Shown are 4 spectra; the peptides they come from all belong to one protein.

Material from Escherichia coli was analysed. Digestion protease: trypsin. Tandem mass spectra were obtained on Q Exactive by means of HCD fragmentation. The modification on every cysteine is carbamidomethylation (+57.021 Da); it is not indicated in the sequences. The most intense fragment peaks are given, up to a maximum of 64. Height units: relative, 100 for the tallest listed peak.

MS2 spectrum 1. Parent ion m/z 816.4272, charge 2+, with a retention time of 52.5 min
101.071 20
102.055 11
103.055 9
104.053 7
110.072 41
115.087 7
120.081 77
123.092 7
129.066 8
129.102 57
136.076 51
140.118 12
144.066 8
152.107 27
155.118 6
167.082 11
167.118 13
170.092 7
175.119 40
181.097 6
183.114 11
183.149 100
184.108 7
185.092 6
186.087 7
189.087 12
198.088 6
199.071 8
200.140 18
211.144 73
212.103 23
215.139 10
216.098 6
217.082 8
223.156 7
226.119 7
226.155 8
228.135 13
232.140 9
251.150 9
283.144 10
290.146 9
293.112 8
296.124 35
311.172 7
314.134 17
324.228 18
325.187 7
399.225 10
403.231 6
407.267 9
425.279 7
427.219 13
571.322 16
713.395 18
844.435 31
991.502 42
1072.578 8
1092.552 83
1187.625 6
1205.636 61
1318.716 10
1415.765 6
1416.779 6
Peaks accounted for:
y1 175.12
y2 290.15
y3 403.23
y5 713.40
y6 844.44
y7 991.50
y8 1092.55
y9 1205.64
y10 1318.72
y11 1415.77
b2 217.08
b3 314.13
b4 427.22
y9-H2O 1187.63
b2-H2O 199.07
b3-H2O 296.12
a2 189.09
a4 399.23
PI-CO internal 183.15
PI internal 211.14
LT internal 215.14
NK[+68.0262] internal 311.17
PIL internal 324.23
TPIL internal 425.28
immonium M 104.05
immonium F 120.08
y11 isotope 1416.78
Sequence: DTPILTFMNK[+68.0262]LDR
Chance of being right: 0.99

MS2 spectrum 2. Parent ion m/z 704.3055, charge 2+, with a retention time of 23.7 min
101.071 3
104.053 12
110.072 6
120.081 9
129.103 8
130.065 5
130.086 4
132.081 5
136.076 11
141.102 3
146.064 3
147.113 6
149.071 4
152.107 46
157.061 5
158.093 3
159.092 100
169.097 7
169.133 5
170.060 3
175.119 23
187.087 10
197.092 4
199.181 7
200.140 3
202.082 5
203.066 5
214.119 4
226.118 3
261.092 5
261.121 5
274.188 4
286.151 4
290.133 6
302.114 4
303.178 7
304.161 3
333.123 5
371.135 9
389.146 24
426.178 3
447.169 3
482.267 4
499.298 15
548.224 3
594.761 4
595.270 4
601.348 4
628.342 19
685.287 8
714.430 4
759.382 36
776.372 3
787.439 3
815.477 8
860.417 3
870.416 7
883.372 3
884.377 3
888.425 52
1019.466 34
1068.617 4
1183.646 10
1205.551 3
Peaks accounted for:
y1 175.12
y2 303.18
y3 499.30
y4 628.34
y5 759.38
y6 888.43
y7 1019.47
y8 1205.55
b2 203.07
b3 389.15
y1-NH3 158.09
y2-NH3 286.15
y6-H2O 870.42
y8-NH3 2+ 594.76
b3-H2O 371.14
ME internal 261.09
DW internal 302.11
WME internal 447.17
immonium Q 101.07
immonium M 104.05
immonium W 159.09
Sequence: SDWMEMEK[+68.0262]QR
Chance of being right: 0.99

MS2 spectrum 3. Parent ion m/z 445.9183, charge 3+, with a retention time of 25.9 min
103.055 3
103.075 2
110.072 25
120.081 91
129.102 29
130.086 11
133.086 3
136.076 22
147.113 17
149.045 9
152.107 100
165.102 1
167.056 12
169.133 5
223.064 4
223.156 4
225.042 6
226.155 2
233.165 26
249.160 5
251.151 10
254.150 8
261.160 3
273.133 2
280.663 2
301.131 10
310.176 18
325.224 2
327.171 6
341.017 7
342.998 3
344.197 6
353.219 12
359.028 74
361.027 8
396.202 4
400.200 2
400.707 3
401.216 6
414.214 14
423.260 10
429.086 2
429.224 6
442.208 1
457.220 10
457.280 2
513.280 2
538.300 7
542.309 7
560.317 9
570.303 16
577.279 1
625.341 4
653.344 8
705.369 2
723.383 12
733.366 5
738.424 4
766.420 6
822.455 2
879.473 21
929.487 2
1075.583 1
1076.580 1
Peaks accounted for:
y1 147.11
y2 310.18
y3 423.26
y4 560.32
y4 2+ 280.66
y5 723.38
y6 822.46
y7 879.47
y8 2+ 538.30
b2 261.16
b3 457.28
y1-H2O 129.10
y1-NH3 130.09
y4-H2O 542.31
a2 233.17
K[+68.0262]GV internal 353.22
VYH internal 400.20
FK[+68.0262]G internal 401.22
YHL internal 414.21
GVYH internal 457.22
VYHL internal 513.28
YHLY internal 577.28
immonium H 110.07
immonium F 120.08
immonium Y 136.08
Sequence: LFK[+68.0262]GVYHLYK
Chance of being right: 0.99

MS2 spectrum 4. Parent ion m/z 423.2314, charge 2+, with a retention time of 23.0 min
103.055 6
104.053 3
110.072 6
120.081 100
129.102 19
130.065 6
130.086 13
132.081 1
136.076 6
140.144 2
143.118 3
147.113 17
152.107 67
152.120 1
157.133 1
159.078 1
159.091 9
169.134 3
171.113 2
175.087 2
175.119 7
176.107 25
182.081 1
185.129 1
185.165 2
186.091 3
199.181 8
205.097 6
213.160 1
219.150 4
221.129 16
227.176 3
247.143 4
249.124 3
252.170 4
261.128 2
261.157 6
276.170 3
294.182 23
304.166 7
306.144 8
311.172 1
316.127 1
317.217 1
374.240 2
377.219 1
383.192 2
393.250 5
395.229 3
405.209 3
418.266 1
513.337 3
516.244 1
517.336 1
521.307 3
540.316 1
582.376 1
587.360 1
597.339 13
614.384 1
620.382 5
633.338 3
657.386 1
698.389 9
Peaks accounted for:
y1 147.11
y2 294.18
y3 393.25
y4 540.32
y5 597.34
y6 698.39
b2 249.12
b3 306.14
y1-H2O 129.10
y1-NH3 130.09
y2-H2O 276.17
a2 221.13
TG internal 159.08
GF internal 205.10
FV-CO internal 219.15
FV internal 247.14
GFV internal 304.17
immonium F 120.08
Sequence: FTGFVFK
Chance of being right: 0.99

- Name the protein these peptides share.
  Peptide chain release factor 3 (prfC, P0A7I6).

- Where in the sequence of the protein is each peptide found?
  SDWMEMEKQR (57-66), DTPILTFMNKLDR (134-146), LFKGVYHLYK (178-187), FTGFVFK (296-302).

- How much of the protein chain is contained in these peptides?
  40 of 529 residues; coverage 8%.